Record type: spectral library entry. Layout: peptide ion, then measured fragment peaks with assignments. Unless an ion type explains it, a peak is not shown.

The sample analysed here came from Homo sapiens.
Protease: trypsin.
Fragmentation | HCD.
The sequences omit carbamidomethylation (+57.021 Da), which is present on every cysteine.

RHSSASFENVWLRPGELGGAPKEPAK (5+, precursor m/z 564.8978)
[207.113,35] "int(SF-CO)"
[225.614,29] "b4-H2O++"
[226.155,7] "int(PK)"
[234.620,14] "b4++"
[235.110,9] "int(SF)"
[244.093,10] "int(EN)"
[261.132,10] "b5-H2O++"
[270.138,8] "b5++"
[294.168,9] "b2"
[304.649,48] "b6-H2O++"
[313.655,13] "b6++"
[315.203,49] "y3"
[335.200,29] "y6++"
[378.182,8] "b7-H2O++"
[381.198,8] "b3"
[387.188,8] "b7++"
[427.742,12] "y9++"
[451.707,12] "b8++"
[468.231,13] "b4"
[507.292,12] "y15+++"
[508.733,32] "b9++"
[511.271,12] "a5"
[539.270,29] "b5"
[569.315,54] "y16+++"
[572.346,9] "y5"
[608.291,57] "b6-H2O"
[625.844,31] "y13++"
[626.299,65] "b6"
[640.349,13] "y18+++"
[669.397,80] "y6"
[683.373,10] "y19+++"
[760.431,34] "y15++"
[773.359,37] "b7"
[780.426,12] "y8-NH3"
[797.467,11] "y8"
[853.474,100] "y16++"
[902.405,28] "b8"
[960.031,16] "y18++"
[1016.470,12] "b9"
Assignment confidence: 99%

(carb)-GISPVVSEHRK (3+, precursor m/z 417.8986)
[101.035,13] "b1"
[110.072,3] "imm(H)"
[129.102,10] "y1-H2O"
[130.087,4] "y1-NH3"
[147.113,5] "y1"
[157.097,21] "int(SP-CO)"
[169.133,39] "int(PV-CO)"
[171.150,5] "int(VV-CO)"
[173.129,4] "int(IS-CO)"
[185.092,25] "int(SP)"
[186.124,15] "a2"
[197.128,28] "int(PV)"
[199.145,3] "int(VV)"
[201.124,6] "int(IS)"
[214.119,30] "b2"
[220.640,3] "y3++"
[266.149,6] "int(SPV-H2O)"
[273.158,2] "a3"
[284.160,32] "int(SPV)"
[296.197,7] "int(PVV)"
[301.150,4] "b3"
[303.214,4] "y2"
[317.851,17] "y8+++"
[328.677,7] "y5++"
[346.861,4] "y9+++"
[369.205,1] "y6-H2O++"
[378.212,16] "y6++"
[383.230,9] "int(SPVV)"
[412.224,6] "precursor-NH3+++"
[427.746,19] "y7++"
[440.273,25] "y3"
[467.268,4] "y8-H2O++"
[467.767,4] "y8-H2O++ iso1"
[476.272,85] "y8++"
[510.242,1] "int(SEHR)"
[510.782,9] "y9-H2O++"
[519.788,100] "y9++"
[569.317,10] "y4"
[576.329,4] "y10++"
[638.336,4] "y5-H2O"
[639.327,4] "y5-NH3"
[656.348,75] "y5"
[737.402,4] "y6-H2O"
[738.395,6] "y6-NH3"
[755.416,83] "y6"
[836.476,1] "y7-H2O"
[837.462,1] "y7-NH3"
[854.484,30] "y7"
[951.536,4] "y8"
Assignment confidence: 99%

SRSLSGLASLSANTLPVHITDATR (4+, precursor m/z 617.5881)
[131.081,4] "int(AS-CO)"
[159.077,4] "int(AS)"
[173.129,27] "int(SL-CO)"
[175.119,13] "y1"
[187.144,18] "int(TL-CO)"
[201.124,22] "int(SL)"
[215.140,16] "int(TL)"
[216.098,13] "int(NT)"
[251.151,6] "int(HI)"
[287.137,5] "int(ANT)"
[347.205,32] "y3"
[374.169,10] "int(SANT)"
[386.720,4] "b8++"
[407.218,5] "y7++"
[411.262,11] "int(TLPV)"
[462.232,5] "y4"
[477.774,5] "b10-H2O++"
[505.280,21] "y9++"
[530.293,4] "b11++"
[561.811,5] "y10++"
[563.280,33] "y5"
[588.311,26] "b6"
[660.857,5] "y12-NH3++"
[669.359,18] "y12++"
[669.864,19] "y12++ iso1"
[673.396,4] "a7"
[676.363,18] "y6"
[701.394,54] "b7"
[704.878,17] "y13++"
[739.394,5] "y14-H2O++"
[739.891,17] "y14-NH3++"
[748.397,27] "y14++"
[772.436,49] "b8"
[796.425,4] "y15-NH3++"
[813.418,21] "y7"
[841.452,43] "b9-H2O"
[848.451,4] "y16++"
[859.467,39] "b9"
[912.492,12] "y8"
[972.546,5] "b10"
[992.508,6] "y9-NH3"
[1009.544,100] "y9"
[1122.625,5] "y10"
Assignment confidence: 99%

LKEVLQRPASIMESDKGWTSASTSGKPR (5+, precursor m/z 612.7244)
[159.092,25] "imm(W)"
[175.120,20] "y1"
[225.160,15] "b2-NH3"
[242.187,60] "b2"
[255.146,12] "y2-NH3"
[272.173,64] "y2"
[272.665,16] "y5++"
[323.187,14] "y6++"
[353.216,8] "b3-H2O"
[366.705,16] "y7++"
[371.231,30] "b3"
[400.266,10] "y3"
[402.220,6] "y8++"
[457.290,84] "y4"
[544.322,100] "y5"
[617.816,12] "y12++"
[627.355,7] "y6-H2O"
[645.370,54] "y6"
[673.344,7] "y13-NH3++"
[732.401,47] "y7"
[803.434,15] "y8"
[890.471,18] "y9"
[991.519,12] "y10"
Assignment confidence: 99%

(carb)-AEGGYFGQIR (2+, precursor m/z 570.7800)
[115.051,62] "b1"
[120.081,26] "imm(F)"
[136.076,66] "imm(Y)"
[158.093,3] "y1-NH3"
[159.077,2] "int(EG-CO)"
[169.061,3] "int(EG-H2O)"
[175.119,37] "y1"
[187.072,4] "int(EG)"
[216.097,3] "a2"
[244.093,32] "b2"
[271.177,3] "y2-NH3"
[288.203,15] "y2"
[301.115,33] "b3"
[333.157,3] "int(FGQ)"
[358.136,38] "b4"
[416.261,4] "y3"
[456.259,3] "y4-NH3"
[473.285,70] "y4"
[521.200,2] "b5"
[603.333,3] "y5-NH3"
[620.352,88] "y5"
[783.420,28] "y6"
[840.436,32] "y7"
[897.460,100] "y8"
[1008.490,4] "y9-H2O"
[1009.490,4] "y9-H2O iso1"
[1026.504,22] "y9"
Assignment confidence: 90%